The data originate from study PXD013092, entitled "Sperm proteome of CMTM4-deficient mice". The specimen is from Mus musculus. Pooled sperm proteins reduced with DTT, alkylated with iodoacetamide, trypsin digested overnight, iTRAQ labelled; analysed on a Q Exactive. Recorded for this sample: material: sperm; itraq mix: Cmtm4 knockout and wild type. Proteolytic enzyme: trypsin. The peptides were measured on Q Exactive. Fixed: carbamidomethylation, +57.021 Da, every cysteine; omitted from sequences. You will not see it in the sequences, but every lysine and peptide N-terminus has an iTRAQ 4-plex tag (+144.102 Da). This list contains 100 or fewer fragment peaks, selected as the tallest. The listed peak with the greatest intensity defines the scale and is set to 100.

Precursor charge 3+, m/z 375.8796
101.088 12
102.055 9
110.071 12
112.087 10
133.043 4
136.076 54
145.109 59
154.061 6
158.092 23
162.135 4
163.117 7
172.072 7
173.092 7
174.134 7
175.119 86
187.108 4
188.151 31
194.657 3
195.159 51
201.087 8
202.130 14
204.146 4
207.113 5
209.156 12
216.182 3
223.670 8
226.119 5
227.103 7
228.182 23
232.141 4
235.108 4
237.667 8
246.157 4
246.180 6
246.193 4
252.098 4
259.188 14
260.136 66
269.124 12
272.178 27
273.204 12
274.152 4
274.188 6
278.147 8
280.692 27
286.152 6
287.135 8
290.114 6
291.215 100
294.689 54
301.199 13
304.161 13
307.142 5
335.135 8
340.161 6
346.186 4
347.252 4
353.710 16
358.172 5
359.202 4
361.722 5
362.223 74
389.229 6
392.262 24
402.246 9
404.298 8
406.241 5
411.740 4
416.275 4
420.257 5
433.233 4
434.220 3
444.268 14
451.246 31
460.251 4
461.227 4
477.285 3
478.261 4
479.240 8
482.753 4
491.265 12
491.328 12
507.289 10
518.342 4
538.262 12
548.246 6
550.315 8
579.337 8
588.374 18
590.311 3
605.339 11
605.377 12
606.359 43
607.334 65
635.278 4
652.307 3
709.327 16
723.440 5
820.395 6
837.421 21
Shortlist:
1. KGNYAER 0.99
Modified residues: only the fixed ones
Formula: C43[13C]6H80N14[15N]2O14
Calculated monoisotopic mass: 1124.6182 Da
Error: -1.1 ppm
Cleavages seen: 5 of 6
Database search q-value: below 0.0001
Precursor neutral mass: 1124.617 Da
Residues whose order the peaks leave open: Y4-A5
Explained peaks: 102.055 is imm(E), 112.087 is imm(R-NH3), 136.076 is imm(Y), 145.109 is tag ion, 158.092 is y1-NH3, 175.119 is y1, 209.156 is b1(2+), 237.667 is b2(2+), 286.152 is y2-H2O, 287.135 is y2-NH3, 294.689 is b3(2+), 304.161 is y2, 335.135 is GNY internal, 358.172 is y3-NH3, 411.740 is b5(2+), 538.262 is y4, 588.374 is b3, 635.278 is y5-NH3, 652.307 is y5, 709.327 is y6